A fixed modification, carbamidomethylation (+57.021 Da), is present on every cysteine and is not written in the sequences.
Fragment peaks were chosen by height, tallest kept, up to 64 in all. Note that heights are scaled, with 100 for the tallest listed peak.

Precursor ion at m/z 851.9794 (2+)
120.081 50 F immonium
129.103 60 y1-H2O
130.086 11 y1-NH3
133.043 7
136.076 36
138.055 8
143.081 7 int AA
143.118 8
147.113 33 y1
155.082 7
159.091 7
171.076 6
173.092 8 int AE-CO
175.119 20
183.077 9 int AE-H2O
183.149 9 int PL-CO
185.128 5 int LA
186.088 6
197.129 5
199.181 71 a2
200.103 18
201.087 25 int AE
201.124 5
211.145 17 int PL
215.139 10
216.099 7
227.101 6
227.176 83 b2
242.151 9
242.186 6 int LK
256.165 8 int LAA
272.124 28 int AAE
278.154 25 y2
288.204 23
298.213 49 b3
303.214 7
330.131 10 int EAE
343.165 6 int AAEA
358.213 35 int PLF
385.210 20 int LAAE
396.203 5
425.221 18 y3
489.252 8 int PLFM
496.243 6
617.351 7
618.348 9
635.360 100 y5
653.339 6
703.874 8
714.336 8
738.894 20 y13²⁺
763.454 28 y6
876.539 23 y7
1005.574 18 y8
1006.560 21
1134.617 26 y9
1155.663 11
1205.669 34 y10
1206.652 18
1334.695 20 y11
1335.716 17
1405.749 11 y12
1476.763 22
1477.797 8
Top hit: LLAAEAEELKPLFMK
Match confidence: confident
PTMs: none
Explained intensity: 72%
Backbone bonds with an ion: 12 of 14
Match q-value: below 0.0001
Organism: Mus musculus
Residues whose order the peaks leave open: P11-L12

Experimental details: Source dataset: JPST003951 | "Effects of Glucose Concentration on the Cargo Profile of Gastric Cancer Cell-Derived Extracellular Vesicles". Sampled organism(s): Mus musculus. Experimental condition: strain: GAN-KP gastric cancer cells; material: extracellular vesicles from conditioned medium. The peptides result from digestion with trypsin. Acquisition instrument: Q Exactive.